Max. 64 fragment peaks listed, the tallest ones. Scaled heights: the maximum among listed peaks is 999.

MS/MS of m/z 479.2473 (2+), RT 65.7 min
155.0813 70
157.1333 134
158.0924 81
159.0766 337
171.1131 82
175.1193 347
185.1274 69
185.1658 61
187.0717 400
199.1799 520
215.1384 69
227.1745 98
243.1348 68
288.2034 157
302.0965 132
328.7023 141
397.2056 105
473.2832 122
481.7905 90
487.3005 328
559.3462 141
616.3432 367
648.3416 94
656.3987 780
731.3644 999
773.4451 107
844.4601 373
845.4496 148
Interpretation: ADDPGLELK
Posterior probability: 90%
PTMs: none
Precursor mass error: -1.5 ppm
Bonds covered: 3 of 8
Source protein: Indole-3-glycerol phosphate synthase (trpC, P20577)
Location: 253-261
Residues the ladder does not order: A1-D2, G5-K9
Peak identities: y6+ = 656.3987 | b2+ = 187.0717 | a2+ = 159.0766 | y6++ = 328.7023 | y5+ = 559.3462 | b3+ = 302.0965 | int(PGLE) = 397.2056

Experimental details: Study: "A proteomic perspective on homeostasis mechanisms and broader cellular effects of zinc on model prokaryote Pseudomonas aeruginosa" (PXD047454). The sample comes from Pseudomonas aeruginosa PAO1. Sample conditions: material: cells; medium: M9 minimal medium; time: 16 h (mid-log phase). The proteins were cleaved with trypsin. Which instrument? Q Exactive.